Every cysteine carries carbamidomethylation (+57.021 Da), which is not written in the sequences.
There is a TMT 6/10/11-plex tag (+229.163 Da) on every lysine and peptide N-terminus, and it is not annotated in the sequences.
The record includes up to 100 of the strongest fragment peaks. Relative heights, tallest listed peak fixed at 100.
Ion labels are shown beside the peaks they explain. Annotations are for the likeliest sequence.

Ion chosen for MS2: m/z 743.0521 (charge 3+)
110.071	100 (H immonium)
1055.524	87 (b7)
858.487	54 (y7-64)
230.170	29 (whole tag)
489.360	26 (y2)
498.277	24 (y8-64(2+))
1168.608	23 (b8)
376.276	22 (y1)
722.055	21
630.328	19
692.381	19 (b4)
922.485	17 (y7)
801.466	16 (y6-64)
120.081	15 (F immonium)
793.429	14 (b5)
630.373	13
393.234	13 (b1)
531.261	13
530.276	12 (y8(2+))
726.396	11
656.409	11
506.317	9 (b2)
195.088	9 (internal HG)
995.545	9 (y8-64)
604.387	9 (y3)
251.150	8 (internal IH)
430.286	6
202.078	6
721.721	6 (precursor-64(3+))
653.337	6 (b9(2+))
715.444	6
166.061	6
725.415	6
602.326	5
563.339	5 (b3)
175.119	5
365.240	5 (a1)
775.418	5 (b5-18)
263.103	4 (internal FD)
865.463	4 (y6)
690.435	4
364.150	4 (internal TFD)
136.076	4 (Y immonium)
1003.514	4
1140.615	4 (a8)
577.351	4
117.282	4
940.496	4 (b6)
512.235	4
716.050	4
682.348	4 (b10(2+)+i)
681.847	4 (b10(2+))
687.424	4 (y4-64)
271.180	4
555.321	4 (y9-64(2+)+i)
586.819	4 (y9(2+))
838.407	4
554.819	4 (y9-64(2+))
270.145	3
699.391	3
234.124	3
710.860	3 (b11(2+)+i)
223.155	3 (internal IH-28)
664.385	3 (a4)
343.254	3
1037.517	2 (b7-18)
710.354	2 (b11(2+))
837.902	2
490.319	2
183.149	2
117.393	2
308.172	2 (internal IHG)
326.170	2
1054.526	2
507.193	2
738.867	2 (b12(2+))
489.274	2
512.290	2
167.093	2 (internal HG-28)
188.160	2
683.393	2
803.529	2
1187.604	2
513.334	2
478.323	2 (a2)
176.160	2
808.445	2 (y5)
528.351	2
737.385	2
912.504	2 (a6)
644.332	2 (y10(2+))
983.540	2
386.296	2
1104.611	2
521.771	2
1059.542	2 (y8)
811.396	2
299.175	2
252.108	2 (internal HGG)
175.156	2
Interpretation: YLGETFDIHGGGM[Oxidation]DLK
Estimated probability: 0.99
Modifications: oxidation on M13
Chemical formula: C94[13C]8H157N21[15N]2O30S
Precursor mass error: -2.3 ppm
Explained intensity: 74%
Precursor neutral mass: 2226.134 Da

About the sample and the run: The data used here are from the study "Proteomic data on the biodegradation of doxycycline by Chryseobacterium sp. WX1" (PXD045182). Origin (species): Chryseobacterium sp. P567. Recorded for this sample: strain: WX1; material: cells; time: 24 h; medium: doxycycline degradation medium. The digest was prepared with trypsin. Instrument = Orbitrap Exploris 480; fragmentation = HCD.